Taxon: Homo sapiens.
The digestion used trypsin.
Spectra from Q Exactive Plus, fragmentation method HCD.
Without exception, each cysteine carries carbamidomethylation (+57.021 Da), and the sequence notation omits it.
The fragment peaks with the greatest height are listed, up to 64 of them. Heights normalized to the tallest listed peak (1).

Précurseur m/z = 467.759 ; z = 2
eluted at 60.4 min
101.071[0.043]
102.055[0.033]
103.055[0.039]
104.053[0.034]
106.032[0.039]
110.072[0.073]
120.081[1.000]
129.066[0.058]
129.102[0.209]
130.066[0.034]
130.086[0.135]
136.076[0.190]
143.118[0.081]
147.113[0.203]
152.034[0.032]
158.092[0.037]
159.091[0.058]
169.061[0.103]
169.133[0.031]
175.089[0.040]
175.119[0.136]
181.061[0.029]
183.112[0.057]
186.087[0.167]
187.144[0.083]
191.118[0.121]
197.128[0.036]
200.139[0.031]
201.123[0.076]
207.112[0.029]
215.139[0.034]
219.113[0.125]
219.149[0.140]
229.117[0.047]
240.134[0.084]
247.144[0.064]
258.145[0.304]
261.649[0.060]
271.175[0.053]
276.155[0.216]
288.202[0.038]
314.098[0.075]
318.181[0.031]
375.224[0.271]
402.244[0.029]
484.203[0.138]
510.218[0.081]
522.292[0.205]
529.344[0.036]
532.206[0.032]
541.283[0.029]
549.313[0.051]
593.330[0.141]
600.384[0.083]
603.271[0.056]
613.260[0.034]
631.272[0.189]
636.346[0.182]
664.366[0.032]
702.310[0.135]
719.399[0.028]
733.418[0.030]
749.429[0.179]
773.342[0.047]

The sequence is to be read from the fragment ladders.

From precursor m/z 467.759 and charge 2+, the neutral mass comes to 933.503 Da.

Beginning at water plus a proton (19.018), read the y ions from the C-terminus:
y1 175.119: +156.101 = R
y2 288.202: +113.083 = L/I
y3 402.244: +114.042 = N
y4 549.313: +147.069 = F
y5 636.346: +87.033 = S
y6 749.429: +113.083 = L/I
Difference between MH+ and the last y ion: 185.08 = perhaps A + N, or G + Q (order unknown)

These singly charged ions give only part of the sequence: [185.08 Da]LSFNLR. L stands for leucine or isoleucine, which have the same mass.

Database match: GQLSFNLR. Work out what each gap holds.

185.08 Da is GQ, whose residues add up to 185.080.
Calculated mass 933.503 Da; observed 933.503 Da.

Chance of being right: 0.99
Peak labels:
mz,ion
101.071,imm(Q)
120.081,imm(F)
158.092,a(2)
169.061,b(2)-NH3
175.119,y(1)
186.087,b(2)
271.175,a(3)
288.202,y(2)
402.244,y(3)
549.313,y(4)
636.346,y(5)
749.429,y(6)